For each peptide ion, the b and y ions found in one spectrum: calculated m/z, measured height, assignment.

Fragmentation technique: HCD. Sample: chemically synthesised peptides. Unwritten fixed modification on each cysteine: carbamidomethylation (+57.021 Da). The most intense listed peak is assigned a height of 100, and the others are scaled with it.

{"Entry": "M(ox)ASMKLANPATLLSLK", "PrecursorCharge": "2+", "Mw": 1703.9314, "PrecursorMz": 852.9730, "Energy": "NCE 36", "mass": [147.113,219.080,260.197,306.112,347.229,460.313,480.736,516.254,566.778,573.397,674.445,678.331,749.368,842.535,863.411,956.578,1027.615,1140.699,1268.794], "int": [68,100,36,45,57,35,25,22,12,13,23,12,11,73,48,37,65,42,8], "assignment": ["y1","b2","y2","b3","y3","y4","b9 2+","b10 2+","b11 2+","y5","y6","b6","b7","y8","b8","y9","y10","y11","y12"]}

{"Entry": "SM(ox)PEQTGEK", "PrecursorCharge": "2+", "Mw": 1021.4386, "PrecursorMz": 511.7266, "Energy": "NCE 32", "mass": [147.113,235.075,333.177,394.693,434.225,562.283,691.326,788.378], "int": [7,26,2,15,7,3,7,100], "assignment": ["y1","b2","y3","y7 2+","y4","y5","y6","y7"]}

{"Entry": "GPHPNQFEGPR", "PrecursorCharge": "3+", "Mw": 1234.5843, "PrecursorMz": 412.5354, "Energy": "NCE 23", "mass": [136.589,155.081,165.100,175.119,252.122,272.172,292.140,303.156,316.151,329.193,389.193,389.685,454.206,458.236,472.733,503.236,541.262,605.304,631.295,733.363,778.363], "int": [1,1,2,5,6,7,7,8,18,79,1,10,4,100,4,13,1,39,38,1,8], "assignment": ["y2 2+","b2","y3 2+","y1","b5 2+","y2","b3","y5 2+","b6 2+","y3","b4","b7 2+","b8 2+","y4","y8 2+","b5","y9 2+","y5","b6","y6","b7"]}

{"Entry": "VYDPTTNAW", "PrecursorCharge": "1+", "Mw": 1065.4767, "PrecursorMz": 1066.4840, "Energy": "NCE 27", "mass": [205.097,263.139,276.134,378.166,390.177,475.219,491.225,576.266,592.273,677.314,689.325,791.357,804.352,862.394,967.416], "int": [3,3,7,17,4,3,10,9,2,19,100,26,20,72,2], "assignment": ["y1","b2","y2","b3","y3","b4","y4","b5","y5","b6","y6","b7","y7","b8","y8"]}